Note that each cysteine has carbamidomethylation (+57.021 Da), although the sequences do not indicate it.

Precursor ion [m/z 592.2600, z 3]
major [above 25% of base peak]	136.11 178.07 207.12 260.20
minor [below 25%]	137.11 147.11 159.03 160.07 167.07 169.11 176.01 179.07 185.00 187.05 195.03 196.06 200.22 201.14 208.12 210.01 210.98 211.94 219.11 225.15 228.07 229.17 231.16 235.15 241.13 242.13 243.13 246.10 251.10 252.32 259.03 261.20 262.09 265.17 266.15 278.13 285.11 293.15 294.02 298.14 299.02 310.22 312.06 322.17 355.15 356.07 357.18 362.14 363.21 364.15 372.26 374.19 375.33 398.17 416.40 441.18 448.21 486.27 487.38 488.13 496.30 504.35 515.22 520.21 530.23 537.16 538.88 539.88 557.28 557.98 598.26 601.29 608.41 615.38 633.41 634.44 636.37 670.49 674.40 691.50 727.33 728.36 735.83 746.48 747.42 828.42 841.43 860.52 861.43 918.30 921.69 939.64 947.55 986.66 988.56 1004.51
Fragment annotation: y1 +K 147.11 | y2 +I 260.20 | y4 +ED 504.35 | y5 +E 633.41 | y6 +L 746.48 | y7 +N 860.52 | y8 +S 947.55 | y9 +G 1004.51 | b2 +AY 235.15 | b3 +E 364.15 | b7 828.42 | y4-H2O 486.27 | y5-H2O 615.38 | a2 207.12 | immonium Y 136.11 | y5 M+1 634.44 | y6 M+1 747.42 | y7 M+1 861.43
ID: AYEEDYGSNLEEDIK (99%)
Mods: none; Elemental formula: C76H111N17O32; Theoretical neutral mass: 1773.7581 Da; Precursor error: +0.0 ppm; Intensity explained: 39%; Cleavages seen: 10 of 14; Neutral mass: 1773.758 Da

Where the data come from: Digestion of the proteins employed trypsin. The data were collected using HCD fragmentation. The fragment scans are low resolution (about ±0.5 m/z).